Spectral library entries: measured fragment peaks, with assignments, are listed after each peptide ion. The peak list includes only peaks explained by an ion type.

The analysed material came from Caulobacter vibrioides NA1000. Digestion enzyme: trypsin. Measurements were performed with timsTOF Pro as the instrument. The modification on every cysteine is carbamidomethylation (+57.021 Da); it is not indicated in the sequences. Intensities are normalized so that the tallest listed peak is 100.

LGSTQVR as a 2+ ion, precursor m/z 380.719
212.105	1	int(TQ-H2O)
230.114	2	int(TQ)
240.137	2	b3-H2O
274.190	5	y2
384.240	2	y3-H2O
385.226	2	y3-NH3
402.246	7	y3
416.215	2	int(STQV)
503.296	18	y4
572.320	5	y5-H2O
590.330	28	y5
629.344	13	y6-H2O
647.347	100	y6
Match probability: 99%

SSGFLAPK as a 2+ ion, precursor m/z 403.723
244.166	100	y2
361.149	12	b4-H2O
575.358	14	y5
632.385	17	y6
719.410	31	y7
Match probability: 99%

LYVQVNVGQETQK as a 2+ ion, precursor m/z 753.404
249.158	21	a2
277.153	23	b2
376.224	25	b3
414.202	13	int(VGQE)
504.282	19	b4
603.353	16	b5
633.327	11	y5
673.314	13	y6-NH3
690.343	100	y6
789.419	20	y7
856.457	12	b8-NH3
903.462	36	y8
1002.525	58	y9
1113.564	54	b10-NH3
1130.576	12	b10
Match probability: 99%